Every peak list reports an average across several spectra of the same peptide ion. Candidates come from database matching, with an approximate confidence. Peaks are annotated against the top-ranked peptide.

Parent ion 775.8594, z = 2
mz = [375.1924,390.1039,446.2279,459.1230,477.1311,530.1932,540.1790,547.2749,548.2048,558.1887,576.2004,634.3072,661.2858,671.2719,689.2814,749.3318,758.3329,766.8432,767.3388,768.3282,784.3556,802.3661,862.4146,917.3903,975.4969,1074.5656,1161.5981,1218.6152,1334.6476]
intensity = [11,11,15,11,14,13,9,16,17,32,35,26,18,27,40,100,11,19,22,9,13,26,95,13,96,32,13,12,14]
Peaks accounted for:
mz,ion
375.1924,y3 +NNK
446.2279,y4 +A
547.2749,y5 +T
634.3072,y6 +S
749.3318,y7 +D
862.4146,y8 +I
975.4969,y9 +L
1074.5656,y10 +V
1161.5981,y11 +S
1218.6152,y12 +G
390.1039,b4
477.1311,b5 +S
576.2004,b6 +V
689.2814,b7 +L
802.3661,b8 +I
917.3903,b9 +D
459.1230,b5-18
558.1887,b6-18
671.2719,b7-18
784.3556,b8-18
548.2048,a6
661.2858,a7
766.8432,p-18^2
767.3388,p-17^2
Peptide call: GC(+57.02)DGSVLIDSTANNK
Probability correct: 0.99
Modifications: carbamidomethylation on C2
Monoisotopic mass: 1549.7042 Da
Backbone bonds with an ion: 10 of 14

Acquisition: Organism of origin: Zea mays. The method of fragmentation was CID.